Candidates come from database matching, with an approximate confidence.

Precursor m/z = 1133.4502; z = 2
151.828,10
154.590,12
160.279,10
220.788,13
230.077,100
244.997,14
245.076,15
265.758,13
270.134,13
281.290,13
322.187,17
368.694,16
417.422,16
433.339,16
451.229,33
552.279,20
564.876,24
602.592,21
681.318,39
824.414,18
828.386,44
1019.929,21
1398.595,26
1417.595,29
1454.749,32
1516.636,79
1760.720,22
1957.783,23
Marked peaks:
| m/z | ion |
|---|---|
| 322.187 | y2 |
| 451.229 | y3 |
| 552.279 | y4 |
| 681.318 | y5 |
| 828.386 | y6 |
| 1516.636 | y12 |
| 1760.720 | y14 |
| 230.077 | b2 |
| 245.076 | int. ED |
Interpretation: DNFEDETEDDDLFETEFR
Reliability: 90%
PTMs: none
Chemical formula: C96H132N22O42
Theoretical neutral mass: 2264.8869 Da
Backbone bonds with an ion: 8 of 17
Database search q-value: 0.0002
Protein: 5'-3' exoribonuclease 1 (Xrn1, P97789)

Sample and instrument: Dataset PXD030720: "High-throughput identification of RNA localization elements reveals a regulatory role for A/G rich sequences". This sample is of Mus musculus origin. Sample conditions: material: RNA pull-down eluate from differentiated neuronal cell lysate; extract: desthiobiotinylated RNA affinity purification. Digestion enzyme: trypsin. Which instrument? Q Exactive HF. Fragments with a clear isotope pattern were recalculated as singly charged ions.